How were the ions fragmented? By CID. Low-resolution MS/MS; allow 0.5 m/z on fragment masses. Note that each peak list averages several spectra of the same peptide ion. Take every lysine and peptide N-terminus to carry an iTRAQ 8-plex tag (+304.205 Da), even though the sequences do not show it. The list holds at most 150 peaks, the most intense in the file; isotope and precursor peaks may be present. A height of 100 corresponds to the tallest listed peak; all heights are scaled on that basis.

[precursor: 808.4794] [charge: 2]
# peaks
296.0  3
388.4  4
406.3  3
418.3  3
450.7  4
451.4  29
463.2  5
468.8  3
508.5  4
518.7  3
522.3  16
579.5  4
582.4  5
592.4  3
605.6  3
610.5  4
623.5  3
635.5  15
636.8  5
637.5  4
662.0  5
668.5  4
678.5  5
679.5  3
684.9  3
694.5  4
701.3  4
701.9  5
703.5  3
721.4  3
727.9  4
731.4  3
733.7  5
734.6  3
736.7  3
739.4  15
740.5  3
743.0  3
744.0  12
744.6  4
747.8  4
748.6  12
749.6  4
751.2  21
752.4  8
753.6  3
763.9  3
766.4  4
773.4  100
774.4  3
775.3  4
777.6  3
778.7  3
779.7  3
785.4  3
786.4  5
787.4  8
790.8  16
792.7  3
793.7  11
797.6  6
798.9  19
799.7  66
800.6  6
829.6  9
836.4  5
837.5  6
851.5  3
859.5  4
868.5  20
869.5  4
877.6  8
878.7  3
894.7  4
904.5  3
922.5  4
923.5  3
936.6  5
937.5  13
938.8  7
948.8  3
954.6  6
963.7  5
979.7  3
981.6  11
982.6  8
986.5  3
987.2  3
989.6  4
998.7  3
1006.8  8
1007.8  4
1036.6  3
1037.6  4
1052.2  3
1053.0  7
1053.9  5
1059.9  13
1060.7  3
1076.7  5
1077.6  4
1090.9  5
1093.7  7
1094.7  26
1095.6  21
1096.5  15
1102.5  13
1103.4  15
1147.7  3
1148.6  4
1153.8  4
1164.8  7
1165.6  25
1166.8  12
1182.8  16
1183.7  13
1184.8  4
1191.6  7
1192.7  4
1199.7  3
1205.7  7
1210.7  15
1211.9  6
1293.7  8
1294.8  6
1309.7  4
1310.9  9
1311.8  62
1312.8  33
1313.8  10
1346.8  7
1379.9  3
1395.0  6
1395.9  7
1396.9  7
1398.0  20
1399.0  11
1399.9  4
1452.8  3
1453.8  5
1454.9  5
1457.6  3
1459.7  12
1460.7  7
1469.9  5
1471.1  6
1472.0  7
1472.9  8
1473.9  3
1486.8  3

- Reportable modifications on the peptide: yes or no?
  None to report.

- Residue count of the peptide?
  The peptide is 9 residues long.

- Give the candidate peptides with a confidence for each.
  TGFEEILAK
Match probability: 99%
Other candidates: none

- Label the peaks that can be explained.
  451.4 [y1+], 522.3 [y2+], 635.5 [y3+], 748.6 [y4+], 877.6 [y5+], 1210.7 [y8+], 406.3 [b1+], 610.5 [b3+], 739.4 [b4+], 868.5 [b5+], 981.6 [b6+], 1094.7 [b7+], 1165.6 [b8+], 859.5 [y5-H2O+], 989.6 [y6-NH3+], 592.4 [b3-H2O+], 721.4 [b4-H2O+], 1147.7 [b8-H2O+], 582.4 [a3+], 799.7 [prec-H2O++], 740.5 [b4+ isotope], 749.6 [y4+ isotope], 869.5 [b5+ isotope], 878.7 [y5+ isotope], 982.6 [b6+ isotope], 1095.6 [b7+ isotope], 1166.8 [b8+ isotope], 1211.9 [y8+ isotope]

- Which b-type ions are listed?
  b1, b3, b4, b5, b6, b7 and b8.